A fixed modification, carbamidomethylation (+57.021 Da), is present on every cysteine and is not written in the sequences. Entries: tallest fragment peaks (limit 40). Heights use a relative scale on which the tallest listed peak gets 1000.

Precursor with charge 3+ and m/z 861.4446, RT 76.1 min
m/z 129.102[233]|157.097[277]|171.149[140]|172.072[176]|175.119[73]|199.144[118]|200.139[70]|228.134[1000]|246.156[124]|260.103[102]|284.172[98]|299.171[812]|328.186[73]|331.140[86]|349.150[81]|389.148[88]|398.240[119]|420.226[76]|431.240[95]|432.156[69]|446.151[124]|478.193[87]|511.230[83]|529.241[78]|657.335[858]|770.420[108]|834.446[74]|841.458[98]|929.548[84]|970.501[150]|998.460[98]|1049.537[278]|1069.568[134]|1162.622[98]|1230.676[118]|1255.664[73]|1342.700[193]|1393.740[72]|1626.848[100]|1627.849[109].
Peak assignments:
129.102,a1
157.097,b1
171.149,internal-VV-CO
172.072,internal-GN
199.144,internal-VV
200.139,a2
228.134,b2
284.172,y2
299.171,b3
328.186,internal-VVE
398.240,b4
431.240,y3
446.151,internal-SDEN
511.230,internal-PEFH
657.335,y5
770.420,y6
841.458,y7
970.501,y8
1069.568,y9
1255.664,y11
1342.700,y12
1626.848,y15
1627.849,y15 M+1
ID: (+43.01)-LAAVSDENIGNISSVVEAIPEFHK
Conf.: very strong
Close rivals: none
Mods: carbamylation on the N-terminus
Formula: C113H180N30O39
Matched intensity: 76%
Taxon: Homo sapiens
Observed mass: 2581.312 Da
Residues the ladder does not order: S5-I9, G10-I12, S14-V15, P20-E21, H23-K24

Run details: This one is from Homo sapiens. Conditions of this sample: clinical group: histologically normal; time: adult; material: CD4+ T cells; extract: basic reversed-phase peptide fractionation; method: basic reversed-phase fractionation, LTQ Orbitrap Elite; fraction: 19. Protease for the digest: trypsin. These are HCD spectra.